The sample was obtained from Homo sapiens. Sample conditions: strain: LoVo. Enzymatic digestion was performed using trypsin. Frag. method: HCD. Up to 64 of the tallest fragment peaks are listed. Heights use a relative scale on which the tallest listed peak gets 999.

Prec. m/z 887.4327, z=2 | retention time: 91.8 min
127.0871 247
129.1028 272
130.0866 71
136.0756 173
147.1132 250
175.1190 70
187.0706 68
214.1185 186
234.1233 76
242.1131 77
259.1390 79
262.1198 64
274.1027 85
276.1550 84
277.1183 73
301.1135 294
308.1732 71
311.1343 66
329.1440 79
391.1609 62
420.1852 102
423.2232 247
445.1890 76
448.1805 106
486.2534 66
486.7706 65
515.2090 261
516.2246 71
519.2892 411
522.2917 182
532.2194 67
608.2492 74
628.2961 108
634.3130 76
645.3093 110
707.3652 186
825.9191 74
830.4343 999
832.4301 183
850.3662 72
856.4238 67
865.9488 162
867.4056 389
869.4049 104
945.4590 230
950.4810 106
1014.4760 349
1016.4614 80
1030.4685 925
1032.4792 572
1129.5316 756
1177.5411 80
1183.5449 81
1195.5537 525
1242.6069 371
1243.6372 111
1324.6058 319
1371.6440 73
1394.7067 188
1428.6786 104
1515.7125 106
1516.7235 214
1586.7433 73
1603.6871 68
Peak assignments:
m/z 147.1132: y1 +K
m/z 276.1550: y2 +E
m/z 423.2232: y3 +F
m/z 522.2917: y4 +V
m/z 707.3652: y6 +GQ
m/z 867.4056: y7 +C[Carbamidomethyl]
m/z 1030.4685: y8 +Y
m/z 1129.5316: y9 +V
m/z 1242.6069: y10 +I
m/z 1371.6440: y11 +E
m/z 1428.6786: y12 +G
m/z 1515.7125: y13 +S
m/z 259.1390: b2 +[Carbamyl]-KS
m/z 645.3093: b6
m/z 129.1028: y1-H2O
m/z 130.0866: y1-NH3
m/z 850.3662: y7-NH3
m/z 242.1131: b2-NH3
m/z 329.1440: b3-NH3
m/z 515.2090: b5-NH3
m/z 628.2961: b6-NH3
m/z 274.1027: int SGE
m/z 445.1890: int C[Carbamidomethyl]GQV
m/z 136.0756: immonium Y
Peptide matches:
1) [Carbamyl]-KSSGEIVYC[Carbamidomethyl]GQVFEK [almost certain, 99%]
PTMs: carbamylation on the N-terminus and carbamidomethylation on C9; Precursor mass error: +5.9 ppm; Explained intensity: 43%; Bonds covered: 12 of 14; Protein match: Large ribosomal subunit protein eL20 (RPL18A, Q02543); Position in protein: 56-70; Species: Homo sapiens; Stretches of unproven order: K1-S2, G10-Q11